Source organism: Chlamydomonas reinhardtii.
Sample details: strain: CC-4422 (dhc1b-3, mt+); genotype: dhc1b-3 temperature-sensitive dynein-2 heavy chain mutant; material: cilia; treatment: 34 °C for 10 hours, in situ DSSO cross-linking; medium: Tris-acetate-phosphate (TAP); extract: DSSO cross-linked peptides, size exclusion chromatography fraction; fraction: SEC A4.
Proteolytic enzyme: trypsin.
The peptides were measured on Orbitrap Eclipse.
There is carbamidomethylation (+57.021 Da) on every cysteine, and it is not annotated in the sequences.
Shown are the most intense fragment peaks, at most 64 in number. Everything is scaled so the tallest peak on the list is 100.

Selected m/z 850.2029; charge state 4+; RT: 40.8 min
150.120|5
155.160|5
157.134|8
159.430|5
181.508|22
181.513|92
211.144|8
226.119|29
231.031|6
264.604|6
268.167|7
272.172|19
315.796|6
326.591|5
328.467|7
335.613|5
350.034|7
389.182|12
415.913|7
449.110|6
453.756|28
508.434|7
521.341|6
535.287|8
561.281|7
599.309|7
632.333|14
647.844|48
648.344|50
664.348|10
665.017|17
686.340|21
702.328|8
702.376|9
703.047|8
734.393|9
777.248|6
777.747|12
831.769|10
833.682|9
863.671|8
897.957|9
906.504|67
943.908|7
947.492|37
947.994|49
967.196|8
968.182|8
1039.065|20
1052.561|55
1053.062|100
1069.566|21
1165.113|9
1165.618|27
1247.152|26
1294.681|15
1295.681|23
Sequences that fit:
  LCLNAMIRHDRDSVLVPIPQYPLYSASIR (prob. 90%)
PTMs: only the fixed ones
Elemental formula: C151H245N43O42S2
Matched intensity: 53%
Bonds covered: 8 of 28
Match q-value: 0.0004
Residues whose order the peaks leave open: L1-V14, P22-R29
Annotated peaks:
m/z 389.182: internal PQY
m/z 453.756: y8²⁺
m/z 535.287: y9²⁺
m/z 561.281: b14³⁺
m/z 647.844: y11²⁺
m/z 648.344: y11²⁺+i
m/z 664.348: b17³⁺
m/z 734.393: b19³⁺
m/z 897.957: b15²⁺
m/z 906.504: y8
m/z 947.492: b16²⁺
m/z 947.994: b16²⁺+i
m/z 1052.561: b18²⁺
m/z 1053.062: b18²⁺+i
m/z 1069.566: y9
m/z 1165.113: b20²⁺
m/z 1294.681: y11
m/z 1295.681: y11+i